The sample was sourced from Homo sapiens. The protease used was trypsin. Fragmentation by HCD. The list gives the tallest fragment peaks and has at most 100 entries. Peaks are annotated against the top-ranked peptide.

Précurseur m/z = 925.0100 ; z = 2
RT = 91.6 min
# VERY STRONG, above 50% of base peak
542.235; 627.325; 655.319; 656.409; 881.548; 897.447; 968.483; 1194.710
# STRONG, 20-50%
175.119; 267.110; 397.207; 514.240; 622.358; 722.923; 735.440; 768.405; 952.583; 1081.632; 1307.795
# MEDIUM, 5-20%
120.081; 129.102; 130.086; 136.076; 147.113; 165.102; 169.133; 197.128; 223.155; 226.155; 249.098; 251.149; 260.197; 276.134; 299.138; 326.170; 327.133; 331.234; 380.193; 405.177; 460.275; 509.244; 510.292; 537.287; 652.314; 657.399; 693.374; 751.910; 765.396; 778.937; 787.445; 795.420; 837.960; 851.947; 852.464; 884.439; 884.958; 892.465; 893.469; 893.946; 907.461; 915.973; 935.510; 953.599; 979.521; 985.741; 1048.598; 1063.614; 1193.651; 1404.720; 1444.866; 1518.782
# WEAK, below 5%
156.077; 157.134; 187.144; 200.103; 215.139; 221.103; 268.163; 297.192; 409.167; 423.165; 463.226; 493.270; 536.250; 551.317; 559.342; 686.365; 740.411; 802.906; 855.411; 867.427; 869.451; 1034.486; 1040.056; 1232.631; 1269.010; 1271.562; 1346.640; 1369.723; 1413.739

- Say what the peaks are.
  147.113 (y(1)), 260.197 (y(2)), 331.234 (y(3)), 460.275 (y(4)), 559.342 (y(5)), 881.548 (y(8)), 952.583 (y(9)), 1081.632 (y(10)), 1194.710 (y(11)), 1307.795 (y(12)), 1444.866 (y(13)), 722.923 (y(13)²⁺), 787.445 (y(14)²⁺), 276.134 (b(2)), 405.177 (b(3)), 542.235 (b(4)), 655.319 (b(5)), 768.405 (b(6)), 897.447 (b(7)), 968.483 (b(8)), 1518.782 (b(13)), 795.420 (b(14)²⁺), 129.102 (y(1)-H2O), 130.086 (y(1)-NH3), 1063.614 (y(10)-H2O), 778.937 (y(14)-NH3²⁺), 514.240 (a(4)), 627.325 (a(5)), 740.411 (a(6)), 869.451 (a(7)), 169.133 (internal PV-CO), 197.128 (internal PV), 223.155 (internal HI-CO), 226.155 (internal PK), 249.098 (internal EH-H2O), 251.149 (internal HI), 267.110 (internal EH), 297.192 (internal APK), 326.170 (internal PVE), 380.193 (internal EHI), 397.207 (internal PVEA), 510.292 (internal PVEAI), 551.317 (internal PKPVE), 622.358 (internal PKPVEA), 120.081 (imm F)

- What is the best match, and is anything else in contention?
  FQEHIIQ[Deamidated]APKPVEAIK - 0.99